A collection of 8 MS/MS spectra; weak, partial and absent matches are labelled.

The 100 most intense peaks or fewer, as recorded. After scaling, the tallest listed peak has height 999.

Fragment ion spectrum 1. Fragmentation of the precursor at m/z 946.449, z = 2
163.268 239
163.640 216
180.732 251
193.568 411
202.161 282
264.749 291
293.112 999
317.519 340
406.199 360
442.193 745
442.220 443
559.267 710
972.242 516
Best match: YEIVNGATEVEGAPEDAK - low
Assignments:
- y5, 559.267
- b2, 293.112
- b3, 406.199

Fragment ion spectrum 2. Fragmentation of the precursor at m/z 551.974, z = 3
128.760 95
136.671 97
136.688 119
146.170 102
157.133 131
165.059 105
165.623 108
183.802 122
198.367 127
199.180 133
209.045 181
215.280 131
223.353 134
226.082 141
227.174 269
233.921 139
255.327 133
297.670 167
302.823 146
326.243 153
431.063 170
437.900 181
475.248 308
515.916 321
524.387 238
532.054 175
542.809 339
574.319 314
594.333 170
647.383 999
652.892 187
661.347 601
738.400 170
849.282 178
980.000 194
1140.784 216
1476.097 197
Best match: LLVVPGDDALSVEAQK - fairly high
Chemical formula: C73H124N18O25 | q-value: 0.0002
Assignments:
- y4, 475.248
- y5, 574.319
- y6, 661.347
- b2, 227.174
- b3, 326.243
- a2, 199.180

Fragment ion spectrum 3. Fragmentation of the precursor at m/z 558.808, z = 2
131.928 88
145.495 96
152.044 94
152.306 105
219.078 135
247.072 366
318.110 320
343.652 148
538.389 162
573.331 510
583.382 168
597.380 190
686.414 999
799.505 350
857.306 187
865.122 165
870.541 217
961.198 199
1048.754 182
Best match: DMALILDVAR - fairly high
Chemical formula: C48H85N13O15S | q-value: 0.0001
Assignments:
- y5, 573.331
- y6, 686.414
- y7, 799.505
- y8, 870.541
- b2, 247.072
- b3, 318.110
- a2, 219.078

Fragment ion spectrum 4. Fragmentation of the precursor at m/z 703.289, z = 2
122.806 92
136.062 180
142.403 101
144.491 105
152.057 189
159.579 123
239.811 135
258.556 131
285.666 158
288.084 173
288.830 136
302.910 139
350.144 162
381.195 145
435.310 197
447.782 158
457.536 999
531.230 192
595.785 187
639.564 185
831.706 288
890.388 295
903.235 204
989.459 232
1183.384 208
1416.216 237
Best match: DGDEVNDDSAGPSK - low
Assignments:
- y9, 890.388
- y10, 989.459
- b3, 288.084

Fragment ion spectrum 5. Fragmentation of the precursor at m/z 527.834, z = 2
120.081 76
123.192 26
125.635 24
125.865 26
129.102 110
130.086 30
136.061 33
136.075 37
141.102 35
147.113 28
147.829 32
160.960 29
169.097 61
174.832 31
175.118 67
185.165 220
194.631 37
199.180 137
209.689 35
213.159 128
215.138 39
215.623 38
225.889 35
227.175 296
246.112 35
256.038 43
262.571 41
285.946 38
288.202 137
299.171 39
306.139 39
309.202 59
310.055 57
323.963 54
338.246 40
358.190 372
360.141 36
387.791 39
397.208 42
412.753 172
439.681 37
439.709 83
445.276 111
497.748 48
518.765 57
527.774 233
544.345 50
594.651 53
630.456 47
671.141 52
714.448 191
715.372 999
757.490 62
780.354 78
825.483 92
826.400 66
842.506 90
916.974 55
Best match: VLQGIVGLQK - high
Chemical formula: C48H87N13O13 | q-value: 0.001
Assignments:
- y1, 147.113
- y4, 445.276
- y5, 544.345
- y7, 714.448
- y8, 842.506
- b2, 213.159
- y1-18, 129.102
- y1-17, 130.086
- y8-17, 825.483
- a2, 185.165

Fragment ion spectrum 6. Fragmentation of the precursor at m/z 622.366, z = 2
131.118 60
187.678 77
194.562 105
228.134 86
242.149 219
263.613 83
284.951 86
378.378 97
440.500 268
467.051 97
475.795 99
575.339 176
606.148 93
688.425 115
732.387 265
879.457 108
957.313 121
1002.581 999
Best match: LQSNLLEVTVK - fairly high
Chemical formula: C55H98N14O18 | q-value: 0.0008 | Species: Arabidopsis thaliana
Assignments:
- y5, 575.339
- y6, 688.425
- y9, 1002.581
- b2, 242.149
- int NL, 228.134

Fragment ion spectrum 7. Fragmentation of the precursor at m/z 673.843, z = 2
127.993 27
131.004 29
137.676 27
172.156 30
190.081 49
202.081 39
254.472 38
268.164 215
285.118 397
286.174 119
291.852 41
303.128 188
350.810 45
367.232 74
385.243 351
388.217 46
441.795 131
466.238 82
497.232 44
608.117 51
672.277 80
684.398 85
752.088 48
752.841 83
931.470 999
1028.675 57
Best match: SNTIPSTGAEEIK - fairly high
Chemical formula: C56H95N15O23 | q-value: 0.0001
Assignments:
- y9, 931.470
- y9(2+), 466.238
- b2, 202.081
- b3, 303.128
- b3-18, 285.118

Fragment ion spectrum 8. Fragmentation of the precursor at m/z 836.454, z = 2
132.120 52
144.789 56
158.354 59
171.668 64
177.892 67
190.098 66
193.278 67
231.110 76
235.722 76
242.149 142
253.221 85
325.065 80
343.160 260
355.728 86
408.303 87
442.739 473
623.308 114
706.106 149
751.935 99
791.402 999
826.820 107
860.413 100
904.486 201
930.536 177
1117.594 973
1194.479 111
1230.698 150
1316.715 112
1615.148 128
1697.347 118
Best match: ENVVLGGVIPAGTGFNK - fairly high
Chemical formula: C75H122N20O23 | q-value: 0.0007 | Species: Arabidopsis thaliana
Assignments:
- y6, 623.308
- y8, 791.402
- y9, 904.486
- y12, 1117.594
- b3, 343.160

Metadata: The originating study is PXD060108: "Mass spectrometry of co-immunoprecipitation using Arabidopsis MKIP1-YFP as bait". The sample was obtained from Arabidopsis thaliana. Co-immunoprecipitation with anti-YFP beads coupled to shotgun proteomics was used to identify proteins bound to the plastid protein MKIP1 in Arabidopsis lines expressing MKIP1-YFP, with untransformed wild-type (Col-0) plants as controls. Three independent experiments with multiple replicate plants were analysed separately. Proteins were proteolysed with trypsin. Instrument for these spectra: Q Exactive. Charge deconvolution was applied to those fragments whose charge was readable.